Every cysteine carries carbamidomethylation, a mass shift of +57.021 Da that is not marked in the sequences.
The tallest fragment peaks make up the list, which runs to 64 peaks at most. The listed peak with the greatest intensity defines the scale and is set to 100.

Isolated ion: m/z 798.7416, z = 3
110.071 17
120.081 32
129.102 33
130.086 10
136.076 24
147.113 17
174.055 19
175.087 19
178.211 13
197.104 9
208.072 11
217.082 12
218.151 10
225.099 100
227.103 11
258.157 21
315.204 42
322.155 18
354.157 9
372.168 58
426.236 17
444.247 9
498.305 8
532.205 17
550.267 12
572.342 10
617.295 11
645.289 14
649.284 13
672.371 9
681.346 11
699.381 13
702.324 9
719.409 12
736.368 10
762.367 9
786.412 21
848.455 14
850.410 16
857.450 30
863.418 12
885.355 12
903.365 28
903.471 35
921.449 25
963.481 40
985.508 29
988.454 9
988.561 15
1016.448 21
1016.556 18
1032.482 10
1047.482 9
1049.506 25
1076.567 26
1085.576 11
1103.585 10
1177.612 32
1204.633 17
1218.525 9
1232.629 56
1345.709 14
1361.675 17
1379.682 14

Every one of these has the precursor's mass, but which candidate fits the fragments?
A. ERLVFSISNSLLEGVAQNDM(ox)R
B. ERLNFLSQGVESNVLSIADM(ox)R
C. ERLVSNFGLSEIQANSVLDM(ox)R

Candidate C. Counting the matched b and y ions gives 2 for A, 1 for B and 13 for C.

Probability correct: 0.99
Peak identities: {"immonium F": 120.081, "a2": 258.157, "y2": 322.155, "b4": 498.305, "y4": 550.267, "y6-CH4SO": 672.371, "b6": 699.381, "y6": 736.368, "y7-CH4SO": 786.412, "y7": 850.410, "y8-CH4SO": 857.450, "b8": 903.471, "y8": 921.449, "y9-CH4SO": 985.508, "a9": 988.561, "b9": 1016.556, "y9-NH3": 1032.482, "y9": 1049.506, "b10-H2O": 1085.576, "b10": 1103.585, "a11": 1204.633, "b11": 1232.629, "b12": 1345.709}